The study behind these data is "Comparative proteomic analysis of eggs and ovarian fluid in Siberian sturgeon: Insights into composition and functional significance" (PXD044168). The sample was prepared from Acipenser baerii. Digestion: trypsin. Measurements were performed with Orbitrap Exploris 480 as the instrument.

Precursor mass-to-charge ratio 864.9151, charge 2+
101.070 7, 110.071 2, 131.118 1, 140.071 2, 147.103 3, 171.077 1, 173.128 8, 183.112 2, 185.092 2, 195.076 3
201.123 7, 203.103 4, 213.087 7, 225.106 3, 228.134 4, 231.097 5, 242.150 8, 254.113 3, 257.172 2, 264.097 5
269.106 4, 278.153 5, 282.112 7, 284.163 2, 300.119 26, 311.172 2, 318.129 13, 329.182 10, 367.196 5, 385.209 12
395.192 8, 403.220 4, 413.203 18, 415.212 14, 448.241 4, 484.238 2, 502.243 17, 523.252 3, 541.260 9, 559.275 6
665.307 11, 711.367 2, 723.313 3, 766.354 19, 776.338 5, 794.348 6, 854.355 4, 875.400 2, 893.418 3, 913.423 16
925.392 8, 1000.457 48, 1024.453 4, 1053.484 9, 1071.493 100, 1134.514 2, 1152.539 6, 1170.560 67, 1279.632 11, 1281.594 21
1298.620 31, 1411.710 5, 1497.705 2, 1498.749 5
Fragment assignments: 101.07 immonium Q, 110.07 immonium H, 173.13 int. SL-CO, 183.11 int. SL-H2O, 201.12 int. SL, 203.10 a2+, 213.09 b2-H2O+, 228.13 int. QV, 231.10 b2+, 242.15 int. LQ, 269.11 int. HM, 278.15 y2+, 300.12 b3-H2O+, 311.17 int. SLQ-H2O, 318.13 b3+, 329.18 int. SLQ, 413.20 b4-H2O+, 415.21 y3+, 484.24 y4-H2O+, 502.24 y4+, 541.26 b5-H2O+, 559.28 b5+, 665.31 y5+, 711.37 b7-H2O+, 766.35 y6+, 913.42 y7+, 1000.46 y8+, 1053.48 y9-H2O+, 1071.49 y9+, 1170.56 y10+, 1281.59 y11-NH3+, 1298.62 y11+, 1411.71 y12+
Proposed sequence: ETSLQVASFTYSHMK
Chance of being right: 99%
Modified residues: none
Formula: C76H117N19O25S
Monoisotopic mass: 1727.8189 Da
Mass error: -1.9 ppm
Share of listed intensity explained: 79%
Bonds covered: 12 of 14
Precursor neutral mass: 1727.816 Da
Order not fixed by the main ion series: E1-T2, M14-K15